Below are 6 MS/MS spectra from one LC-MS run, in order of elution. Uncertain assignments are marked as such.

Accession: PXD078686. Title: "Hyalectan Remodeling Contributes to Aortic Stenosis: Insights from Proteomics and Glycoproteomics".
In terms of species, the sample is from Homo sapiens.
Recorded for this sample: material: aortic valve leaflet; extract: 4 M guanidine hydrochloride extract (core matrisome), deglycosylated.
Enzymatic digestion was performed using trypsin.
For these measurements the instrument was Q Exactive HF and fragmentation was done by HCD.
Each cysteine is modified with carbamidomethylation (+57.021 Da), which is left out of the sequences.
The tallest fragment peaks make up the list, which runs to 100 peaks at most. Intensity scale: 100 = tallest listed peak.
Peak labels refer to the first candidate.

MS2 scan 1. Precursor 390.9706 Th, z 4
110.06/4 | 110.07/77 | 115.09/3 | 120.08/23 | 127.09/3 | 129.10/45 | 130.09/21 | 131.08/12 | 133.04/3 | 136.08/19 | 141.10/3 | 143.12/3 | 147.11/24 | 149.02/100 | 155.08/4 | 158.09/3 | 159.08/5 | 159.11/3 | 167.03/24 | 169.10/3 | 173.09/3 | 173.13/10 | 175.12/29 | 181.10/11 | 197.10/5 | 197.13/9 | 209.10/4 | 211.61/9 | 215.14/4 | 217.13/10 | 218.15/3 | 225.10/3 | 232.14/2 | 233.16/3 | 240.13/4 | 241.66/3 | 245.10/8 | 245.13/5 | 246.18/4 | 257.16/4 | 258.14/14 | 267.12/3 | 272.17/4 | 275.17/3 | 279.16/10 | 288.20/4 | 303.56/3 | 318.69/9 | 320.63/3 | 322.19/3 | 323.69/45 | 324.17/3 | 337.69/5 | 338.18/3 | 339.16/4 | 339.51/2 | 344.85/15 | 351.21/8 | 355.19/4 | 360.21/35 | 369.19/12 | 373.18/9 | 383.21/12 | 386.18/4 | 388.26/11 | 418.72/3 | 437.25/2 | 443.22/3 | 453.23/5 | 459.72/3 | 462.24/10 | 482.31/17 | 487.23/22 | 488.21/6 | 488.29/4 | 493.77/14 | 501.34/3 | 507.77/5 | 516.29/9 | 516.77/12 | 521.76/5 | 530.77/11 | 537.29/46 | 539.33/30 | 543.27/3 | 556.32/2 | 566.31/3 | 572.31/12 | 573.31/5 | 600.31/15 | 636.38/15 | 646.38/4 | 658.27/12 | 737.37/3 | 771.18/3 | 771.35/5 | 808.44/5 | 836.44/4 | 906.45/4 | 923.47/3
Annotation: immonium H at 110.07, y1-18 at 129.10, y1 at 147.11, b4 at 487.23, y1-17 at 130.09, b5 at 600.31, y2-17 at 258.14, b6^2 at 369.19, a5 at 572.31, y3 at 388.26, b9^2 at 530.77, b8^2 at 462.24, b3 at 373.18, b8-18^2 at 453.23, b9-18^2 at 521.76, a7 at 808.44, y2-18 at 257.16, b7 at 836.44, b8-17 at 906.45, internal HVS at 324.17, b7^2 at 418.72, y4 at 501.34, b8 at 923.47, b6 at 737.37, internal SHI at 338.18, y2 at 275.17
Sequence: RSENLHVSHILQK, 99%
PTMs: none
Error: +0.0 ppm
From protein: Isoform 2 of Glia-derived nexin (SERPINE2, P07093-2)
Neutral mass: 1559.853 Da
Termini: one end was not made by the enzyme

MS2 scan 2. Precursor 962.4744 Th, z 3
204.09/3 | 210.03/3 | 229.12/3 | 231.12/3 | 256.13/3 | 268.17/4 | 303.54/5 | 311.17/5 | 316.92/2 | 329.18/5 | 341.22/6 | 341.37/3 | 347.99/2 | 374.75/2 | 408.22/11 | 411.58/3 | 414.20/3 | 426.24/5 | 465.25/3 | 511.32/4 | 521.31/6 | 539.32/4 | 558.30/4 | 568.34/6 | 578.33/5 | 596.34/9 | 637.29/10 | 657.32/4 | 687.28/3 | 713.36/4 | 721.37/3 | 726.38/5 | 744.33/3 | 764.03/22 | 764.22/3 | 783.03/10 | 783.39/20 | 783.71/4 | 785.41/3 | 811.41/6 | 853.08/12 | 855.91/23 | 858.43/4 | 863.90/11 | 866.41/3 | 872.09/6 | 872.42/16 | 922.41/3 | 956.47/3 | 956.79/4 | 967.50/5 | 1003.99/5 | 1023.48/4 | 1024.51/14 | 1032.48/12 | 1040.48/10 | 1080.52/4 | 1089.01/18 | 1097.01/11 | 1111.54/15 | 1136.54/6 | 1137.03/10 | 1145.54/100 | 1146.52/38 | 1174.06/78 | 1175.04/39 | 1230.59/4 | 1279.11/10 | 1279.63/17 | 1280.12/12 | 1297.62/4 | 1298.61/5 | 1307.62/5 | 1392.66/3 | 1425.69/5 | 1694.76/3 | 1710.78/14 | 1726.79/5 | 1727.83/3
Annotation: y26^2 at 1145.54, y27^2 at 1174.06, y19^2 at 855.91, y25^2 at 1089.01, y30^3+i at 872.42, y13 at 1111.54, y19 at 1710.78, y12 at 1024.51, y24^2 at 1032.48, b5-18 at 408.22, y26-17^2 at 1137.03, y29^2 at 1279.11, b7 at 596.34, y26-18^2 at 1136.54, a7 at 568.34, y30^3 at 872.09, b6-18 at 521.31, y16 at 1425.69, b7-18 at 578.33, y8 at 726.38, y23^2 at 1003.99, y11 at 967.50, y30-18^2 at 1298.61, b4-18 at 311.17, b5 at 426.24, y30^2 at 1307.62, b4 at 329.18, a6 at 511.32, y28^2 at 1230.59, internal GPI at 268.17, y15 at 1297.62, y24-18^2 at 1023.48, y6 at 558.30, b6 at 539.32, b25^2 at 1080.52, y16^2 at 713.36, precursor-17^3 at 956.79, precursor-18^3 at 956.47, internal TGP at 256.13, internal P[Oxidation]GDK at 414.20
Sequence: GLTGPIGP[Oxidation]P[Oxidation]GPAGAP[Oxidation]GDKGESGPSGPAGPTGAR, 65%; else GLTGPIGPP[Oxidation]GP[Oxidation]AGAP[Oxidation]GDKGESGPSGPAGPTGAR, 5%; else other, 30%
Same sequence; the site is what is uncertain.
Neutral mass: 2884.401 Da

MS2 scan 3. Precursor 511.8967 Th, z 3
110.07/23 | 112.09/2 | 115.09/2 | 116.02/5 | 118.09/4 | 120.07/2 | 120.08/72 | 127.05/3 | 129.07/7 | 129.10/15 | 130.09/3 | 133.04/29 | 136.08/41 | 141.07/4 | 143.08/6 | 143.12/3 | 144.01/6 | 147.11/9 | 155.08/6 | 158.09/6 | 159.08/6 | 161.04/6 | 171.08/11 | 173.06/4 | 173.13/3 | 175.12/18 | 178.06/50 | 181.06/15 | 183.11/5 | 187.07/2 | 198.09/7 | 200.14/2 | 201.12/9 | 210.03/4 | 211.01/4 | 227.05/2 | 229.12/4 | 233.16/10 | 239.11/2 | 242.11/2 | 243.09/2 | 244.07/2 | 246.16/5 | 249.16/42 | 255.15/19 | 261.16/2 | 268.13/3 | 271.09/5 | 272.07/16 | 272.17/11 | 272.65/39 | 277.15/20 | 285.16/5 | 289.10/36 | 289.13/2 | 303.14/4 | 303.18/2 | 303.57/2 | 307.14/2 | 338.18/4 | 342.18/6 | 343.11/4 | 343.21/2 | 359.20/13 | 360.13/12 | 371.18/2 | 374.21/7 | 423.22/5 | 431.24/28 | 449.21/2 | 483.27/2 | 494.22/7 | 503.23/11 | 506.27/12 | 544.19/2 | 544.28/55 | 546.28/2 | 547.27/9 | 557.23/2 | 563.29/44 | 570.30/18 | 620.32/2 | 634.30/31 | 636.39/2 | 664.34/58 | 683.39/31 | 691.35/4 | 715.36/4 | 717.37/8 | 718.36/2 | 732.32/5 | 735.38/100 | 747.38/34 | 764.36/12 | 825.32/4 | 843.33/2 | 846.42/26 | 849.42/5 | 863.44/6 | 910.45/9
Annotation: immonium F at 120.08, y6 at 544.28, y6^2 at 272.65, y5 at 431.24, y1 at 175.12, y4 at 374.21, y1-17 at 158.09, y9 at 849.42, y7 at 691.35, b2 at 173.06, b10-18 at 825.32, b10 at 843.33, y3 at 303.18, immonium R-17 at 112.09
Sequence: GDGGPP[Oxidation]GMTGFP[Oxidation]GAAGR, 55%; else GDGGPPGM[Oxidation]TGFP[Oxidation]GAAGR, 10%; else other, 35%
Same sequence; the site is what is uncertain.
Neutral mass: 1532.668 Da

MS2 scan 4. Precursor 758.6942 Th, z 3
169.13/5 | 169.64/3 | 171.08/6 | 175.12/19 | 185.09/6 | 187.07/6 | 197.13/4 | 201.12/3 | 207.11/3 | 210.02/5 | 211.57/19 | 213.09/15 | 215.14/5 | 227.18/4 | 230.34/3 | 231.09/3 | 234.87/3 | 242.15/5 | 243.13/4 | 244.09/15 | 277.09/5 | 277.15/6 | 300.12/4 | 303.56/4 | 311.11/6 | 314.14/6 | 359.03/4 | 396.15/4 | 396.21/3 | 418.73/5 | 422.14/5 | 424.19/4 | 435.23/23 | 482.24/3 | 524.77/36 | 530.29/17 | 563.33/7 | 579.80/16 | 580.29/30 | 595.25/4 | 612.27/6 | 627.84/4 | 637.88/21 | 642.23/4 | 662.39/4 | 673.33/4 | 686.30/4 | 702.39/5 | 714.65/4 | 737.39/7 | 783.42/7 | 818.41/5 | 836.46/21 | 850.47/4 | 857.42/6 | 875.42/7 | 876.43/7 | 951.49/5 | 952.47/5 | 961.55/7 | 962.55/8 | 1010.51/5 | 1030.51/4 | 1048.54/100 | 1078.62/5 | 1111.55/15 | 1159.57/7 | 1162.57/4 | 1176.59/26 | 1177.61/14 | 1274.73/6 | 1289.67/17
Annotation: y9 at 1048.54, y9^2 at 524.77, y10-17^2 at 580.29, y10 at 1176.59, y3 at 435.23, y7 at 836.46, y1 at 175.12, y11 at 1289.67, y10-18^2 at 579.80, b3 at 244.09, internal PD at 213.09, y10-17 at 1159.57, y4 at 563.33, y13^2 at 783.42, internal GE at 187.07, internal M[Oxidation]Y at 311.11, internal YL at 277.15, internal PD-28 at 185.09, y7^2 at 418.73, y8 at 951.49, internal IQ at 242.15, internal EM[Oxidation] at 277.09, internal M[Oxidation]YL at 424.19, y5 at 662.39, y9-18 at 1030.51, internal PDS at 300.12, internal LI at 227.18, internal ET at 231.09
Sequence: GGETSEM[Oxidation]YLIQPDSSVKPYR with an M+1 precursor, 85%; else other, 15%
PTMs: oxidation on M7
From protein: Fibrinogen beta chain (FGB, P02675)
Neutral mass: 2273.061 Da (M+1 peak)

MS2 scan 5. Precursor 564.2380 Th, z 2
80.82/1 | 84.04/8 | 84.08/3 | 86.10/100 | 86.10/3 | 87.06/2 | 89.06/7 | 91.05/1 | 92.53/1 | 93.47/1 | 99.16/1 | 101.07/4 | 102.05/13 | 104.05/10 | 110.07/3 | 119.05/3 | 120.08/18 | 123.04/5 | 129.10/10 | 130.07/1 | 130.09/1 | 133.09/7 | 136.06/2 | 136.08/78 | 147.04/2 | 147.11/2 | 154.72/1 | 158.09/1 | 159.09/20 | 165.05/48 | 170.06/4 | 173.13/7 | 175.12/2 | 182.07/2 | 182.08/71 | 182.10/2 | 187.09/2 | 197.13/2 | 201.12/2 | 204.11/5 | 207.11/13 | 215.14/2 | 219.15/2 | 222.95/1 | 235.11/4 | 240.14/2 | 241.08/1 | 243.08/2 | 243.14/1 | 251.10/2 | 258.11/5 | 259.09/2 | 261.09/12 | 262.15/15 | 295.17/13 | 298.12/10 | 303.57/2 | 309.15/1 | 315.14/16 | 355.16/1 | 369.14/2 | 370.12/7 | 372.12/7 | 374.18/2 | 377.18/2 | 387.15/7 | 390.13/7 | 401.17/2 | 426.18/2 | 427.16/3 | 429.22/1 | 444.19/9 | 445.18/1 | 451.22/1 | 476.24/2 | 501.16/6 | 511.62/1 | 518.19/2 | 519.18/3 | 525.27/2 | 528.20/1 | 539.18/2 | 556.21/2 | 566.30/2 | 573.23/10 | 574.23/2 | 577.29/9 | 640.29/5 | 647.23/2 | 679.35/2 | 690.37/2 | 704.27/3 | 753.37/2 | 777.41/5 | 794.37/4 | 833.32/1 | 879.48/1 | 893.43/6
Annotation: immonium L/I at 86.10, immonium Y at 136.08, y1 at 182.08, immonium W at 159.09, b2 at 315.14, y2 at 295.17, immonium E at 102.05, internal EM at 261.09, immonium M at 104.05, b2-17 at 298.12, b4 at 573.23, b3 at 444.19, immonium E-18 at 84.04, internal EEM at 390.13, internal QEE at 387.15, internal EEM-18 at 372.12, internal QE at 258.11, immonium Q at 101.07, b3-17 at 427.16, internal EEME at 519.18, b5 at 704.27, b3-18 at 426.18, internal EL-28 at 215.14, internal MEL at 374.18, internal EE at 259.09, internal QEE-18 at 369.14, internal EM-18 at 243.08, b6 at 833.32, internal EL at 243.14, internal EE-18 at 241.08
Sequence: WQEEMELY, 99%
PTMs: none
Error: -2.4 ppm
From protein: Apolipoprotein A-I (APOA1, P02647)
Neutral mass: 1126.461 Da
Termini: one end was not made by the enzyme

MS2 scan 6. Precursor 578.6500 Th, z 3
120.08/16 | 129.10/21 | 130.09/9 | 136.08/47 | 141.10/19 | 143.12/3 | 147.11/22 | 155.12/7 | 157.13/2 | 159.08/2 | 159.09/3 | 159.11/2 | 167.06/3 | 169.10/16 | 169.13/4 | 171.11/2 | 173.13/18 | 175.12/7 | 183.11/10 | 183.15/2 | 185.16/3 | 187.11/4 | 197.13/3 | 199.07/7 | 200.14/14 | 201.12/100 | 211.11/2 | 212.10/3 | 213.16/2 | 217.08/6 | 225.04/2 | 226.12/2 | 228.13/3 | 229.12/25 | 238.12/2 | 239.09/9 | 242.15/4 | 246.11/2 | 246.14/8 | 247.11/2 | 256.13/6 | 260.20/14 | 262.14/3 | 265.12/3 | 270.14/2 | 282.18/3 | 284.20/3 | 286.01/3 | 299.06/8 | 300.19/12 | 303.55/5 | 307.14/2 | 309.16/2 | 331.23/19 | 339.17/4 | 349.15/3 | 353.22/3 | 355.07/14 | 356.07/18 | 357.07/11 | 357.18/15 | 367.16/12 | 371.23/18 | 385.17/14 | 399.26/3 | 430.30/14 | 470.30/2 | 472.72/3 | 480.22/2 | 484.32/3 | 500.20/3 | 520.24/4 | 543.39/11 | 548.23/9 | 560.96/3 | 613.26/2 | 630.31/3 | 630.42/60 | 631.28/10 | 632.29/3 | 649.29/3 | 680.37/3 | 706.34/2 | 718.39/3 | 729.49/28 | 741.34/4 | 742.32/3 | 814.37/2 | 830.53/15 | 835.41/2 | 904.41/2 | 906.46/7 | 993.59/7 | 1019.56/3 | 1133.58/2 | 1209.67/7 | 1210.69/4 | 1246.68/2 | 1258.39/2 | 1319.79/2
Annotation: a2 at 201.12, y6 at 630.42, immonium Y at 136.08, y7 at 729.49, b2 at 229.12, y1 at 147.11, y1-18 at 129.10, internal PA-28 at 141.10, y3 at 331.23, internal SLVA at 371.23, internal PA at 169.10, y8 at 830.53, b3 at 357.18, y4 at 430.30, y2 at 260.20, internal PASE at 385.17, internal VSL at 300.19, y5 at 543.39, y1-17 at 130.09, internal PASEY at 548.23, y11 at 1209.67, y9 at 993.59, internal PAS at 256.13, b3-18 at 339.17, b7 at 741.34, internal VS at 187.11, internal LQ at 242.15, y13-18^2 at 680.37, internal YT at 265.12, internal VSL-18 at 282.18, internal VA-28 at 143.12, internal LV-28 at 185.16, internal VSLV at 399.26, internal LVA at 284.20, internal VA at 171.11, internal LV at 213.16, b2-18 at 211.11, b8 at 904.41, internal YT-18 at 247.11, internal PAS-18 at 238.12, internal AS at 159.08, internal VS-28 at 159.11, internal QP at 226.12
Sequence: N[Deamidated]LQPASEYTVSLVAIK, 90%; else NLQ[Deamidated]PASEYTVSLVAIK, 5%
Same sequence; the site is what is uncertain.
PTMs: deamidation on N1
Error: +2.0 ppm
From protein: Fibronectin (FN1, P02751)
Neutral mass: 1732.928 Da